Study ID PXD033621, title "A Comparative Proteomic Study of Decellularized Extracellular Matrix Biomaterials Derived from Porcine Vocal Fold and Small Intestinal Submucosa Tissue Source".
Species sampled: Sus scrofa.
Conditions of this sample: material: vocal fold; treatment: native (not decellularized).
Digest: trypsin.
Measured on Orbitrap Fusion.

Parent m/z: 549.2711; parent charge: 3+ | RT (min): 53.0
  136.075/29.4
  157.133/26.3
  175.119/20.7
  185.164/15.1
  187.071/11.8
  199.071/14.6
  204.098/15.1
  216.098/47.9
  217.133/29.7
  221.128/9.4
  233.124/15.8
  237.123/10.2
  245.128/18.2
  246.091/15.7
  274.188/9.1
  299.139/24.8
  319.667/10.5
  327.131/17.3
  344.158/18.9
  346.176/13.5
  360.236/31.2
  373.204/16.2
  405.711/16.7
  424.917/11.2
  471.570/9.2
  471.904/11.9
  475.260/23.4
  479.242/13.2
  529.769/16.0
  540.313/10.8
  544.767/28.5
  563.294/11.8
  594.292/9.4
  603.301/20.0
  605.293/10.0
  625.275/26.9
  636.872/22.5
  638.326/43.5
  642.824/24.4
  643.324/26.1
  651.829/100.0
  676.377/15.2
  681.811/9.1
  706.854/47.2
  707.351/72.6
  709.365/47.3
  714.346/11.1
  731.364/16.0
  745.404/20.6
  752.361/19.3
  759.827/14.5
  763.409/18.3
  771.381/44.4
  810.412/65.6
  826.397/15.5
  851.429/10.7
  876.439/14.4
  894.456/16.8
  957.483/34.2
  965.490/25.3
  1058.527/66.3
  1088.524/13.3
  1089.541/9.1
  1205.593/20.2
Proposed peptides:
  TNQPFTFTAYDGKR 99%
Chemical formula: C74H108N20O23 | Precursor error: +1.1 ppm | Explained intensity: 61% | Bonds covered: 11 of 13 | Residues whose order the peaks leave open: T1-N2, G12-K13
Fragment assignments: 175.119 [y(1)+ +R], 360.236 [y(3)+ +GK], 475.260 [y(4)+ +D], 638.326 [y(5)+ +Y], 319.667 [y(5)++], 709.365 [y(6)+ +A], 810.412 [y(7)+ +T], 405.711 [y(7)++], 957.483 [y(8)+ +F], 479.242 [y(8)++], 1058.527 [y(9)+ +T], 529.769 [y(9)++], 1205.593 [y(10)+ +F], 603.301 [y(10)++], 651.829 [y(11)++ +P], 216.098 [b(2)+ +TN], 344.158 [b(3)+ +Q], 346.176 [y(6)-H2O++], 594.292 [y(10)-H2O++], 642.824 [y(11)-H2O++], 643.324 [y(11)-NH3++], 706.854 [y(12)-H2O++], 707.351 [y(12)-NH3++], 199.071 [b(2)-NH3+], 327.131 [b(3)-NH3+], 217.133 [int(PF-CO)], 245.128 [int(PF)], 136.075 [immonium Y]